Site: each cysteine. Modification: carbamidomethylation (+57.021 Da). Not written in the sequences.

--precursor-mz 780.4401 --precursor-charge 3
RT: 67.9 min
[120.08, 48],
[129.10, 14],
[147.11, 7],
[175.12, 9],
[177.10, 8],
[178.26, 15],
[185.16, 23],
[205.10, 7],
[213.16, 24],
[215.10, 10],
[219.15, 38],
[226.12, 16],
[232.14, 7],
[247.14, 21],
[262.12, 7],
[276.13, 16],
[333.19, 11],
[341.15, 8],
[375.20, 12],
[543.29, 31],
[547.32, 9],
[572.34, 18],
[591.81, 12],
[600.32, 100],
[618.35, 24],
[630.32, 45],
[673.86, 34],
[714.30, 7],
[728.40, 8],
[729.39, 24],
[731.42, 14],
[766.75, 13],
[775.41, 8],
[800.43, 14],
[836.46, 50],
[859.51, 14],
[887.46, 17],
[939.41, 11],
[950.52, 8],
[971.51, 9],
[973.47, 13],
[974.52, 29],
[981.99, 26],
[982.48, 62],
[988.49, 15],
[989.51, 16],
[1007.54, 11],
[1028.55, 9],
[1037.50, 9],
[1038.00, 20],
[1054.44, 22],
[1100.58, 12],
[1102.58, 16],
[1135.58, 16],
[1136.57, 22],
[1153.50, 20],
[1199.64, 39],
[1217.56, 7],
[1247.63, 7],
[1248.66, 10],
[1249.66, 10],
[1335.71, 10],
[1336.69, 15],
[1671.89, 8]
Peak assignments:
* 147.11 = y1
* 572.34 = y5
* 1100.58 = y9
* 1247.63 = y10
* 1671.89 = y14
* 836.46 = y14^2+
* 950.52 = y16^2+
* 1007.54 = y17^2+
* 213.16 = b2
* 129.10 = y1-H2O
* 974.52 = b17-H2O^2+
* 185.16 = a2
* 120.08 = F immonium
Peptide candidates: {"LVINGK[Carbamyl]PITIFQERDPTNIK": "40%", "none of these": "60%"}

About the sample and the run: Biological source: Mus musculus. Conditions of this sample: material: kidney; time: adult; extract: 80S ribosome (monosome) proteins. Cleavage enzyme: trypsin. Fragmentation was carried out by HCD, with Orbitrap Fusion Lumos as the instrument.